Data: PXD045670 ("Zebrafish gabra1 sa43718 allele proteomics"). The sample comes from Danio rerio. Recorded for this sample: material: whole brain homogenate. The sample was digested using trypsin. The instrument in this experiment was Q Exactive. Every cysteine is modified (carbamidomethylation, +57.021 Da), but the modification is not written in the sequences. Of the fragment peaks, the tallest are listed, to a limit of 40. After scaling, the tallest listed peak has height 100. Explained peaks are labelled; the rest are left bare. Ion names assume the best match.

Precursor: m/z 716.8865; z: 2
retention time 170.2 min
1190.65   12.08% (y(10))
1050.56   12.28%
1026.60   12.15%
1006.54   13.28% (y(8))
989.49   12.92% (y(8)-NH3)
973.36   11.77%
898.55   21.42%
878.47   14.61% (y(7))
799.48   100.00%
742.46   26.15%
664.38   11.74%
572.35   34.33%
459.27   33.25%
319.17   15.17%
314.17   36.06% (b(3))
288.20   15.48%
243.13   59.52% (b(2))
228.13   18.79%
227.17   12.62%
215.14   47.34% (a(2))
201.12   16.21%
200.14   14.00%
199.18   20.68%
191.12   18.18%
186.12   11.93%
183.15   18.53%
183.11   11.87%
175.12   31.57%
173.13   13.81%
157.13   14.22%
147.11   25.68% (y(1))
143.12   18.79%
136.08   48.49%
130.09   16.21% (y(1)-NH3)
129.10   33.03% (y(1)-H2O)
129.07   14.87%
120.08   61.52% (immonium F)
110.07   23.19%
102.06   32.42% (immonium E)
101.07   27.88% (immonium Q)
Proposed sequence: IEALQDEINFLK
Match confidence: 90%
PTMs: none | Molecular formula: C65H105N15O21 | Organism: Danio rerio | Stretches of unproven order: I1-E2, D6-L11
Another precursor seems to contribute: ENEM[Oxidation]DENLEQVGGIIGNLR, 3+, precursor 716.01. Ions: y(1) 175.12, y(2) 288.20, y(4) 459.27, y(5) 572.35, y(7) 742.46, y(8) 799.48, y(9) 898.55, y(10) 1026.60